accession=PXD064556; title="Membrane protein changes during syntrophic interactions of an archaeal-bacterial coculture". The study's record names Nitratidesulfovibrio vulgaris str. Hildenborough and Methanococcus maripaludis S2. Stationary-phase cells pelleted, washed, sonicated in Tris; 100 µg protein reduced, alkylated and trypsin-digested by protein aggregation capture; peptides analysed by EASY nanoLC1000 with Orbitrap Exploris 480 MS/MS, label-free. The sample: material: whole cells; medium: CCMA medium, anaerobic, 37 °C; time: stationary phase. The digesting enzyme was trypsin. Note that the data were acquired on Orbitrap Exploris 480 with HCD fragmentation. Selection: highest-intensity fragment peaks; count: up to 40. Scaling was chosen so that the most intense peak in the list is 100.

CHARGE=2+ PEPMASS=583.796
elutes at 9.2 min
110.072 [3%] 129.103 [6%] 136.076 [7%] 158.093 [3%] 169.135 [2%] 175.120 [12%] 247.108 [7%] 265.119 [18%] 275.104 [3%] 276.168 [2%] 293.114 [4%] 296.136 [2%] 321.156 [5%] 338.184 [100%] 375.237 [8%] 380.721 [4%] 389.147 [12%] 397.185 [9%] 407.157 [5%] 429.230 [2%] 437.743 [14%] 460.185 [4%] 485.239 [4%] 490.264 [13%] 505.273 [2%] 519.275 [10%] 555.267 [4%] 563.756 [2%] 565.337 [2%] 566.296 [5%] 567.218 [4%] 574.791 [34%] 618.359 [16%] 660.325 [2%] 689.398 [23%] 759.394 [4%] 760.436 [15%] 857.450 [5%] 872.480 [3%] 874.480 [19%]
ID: EYNAAKDVTR
Conf.: 99%
Other possibilities: none found
Mods: none
Formula: C49H79N15O18
Bond coverage: 9 of 9
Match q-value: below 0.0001
Source protein: Protein HflK (DVU_0684, Q72E94)
Protein positions: 318-327
Organism: Nitratidesulfovibrio vulgaris
Measured neutral mass: 1165.577 Da
Order taken from the database: none
Assigned peaks:
  136.076 immonium Y
  158.093 y1-NH3
  175.120 y1
  265.119 a2
  275.104 b2-H2O
  276.168 y2
  293.114 b2
  375.237 y3
  380.721 y7²⁺
  389.147 b3-H2O
  407.157 b3
  429.230 y8-NH3²⁺
  437.743 y8²⁺
  460.185 b4-H2O
  490.264 y4
  519.275 y9²⁺
  574.791 precursor-H2O²⁺
  618.359 y5
  689.398 y6
  760.436 y7
  857.450 y8-NH3
  874.480 y8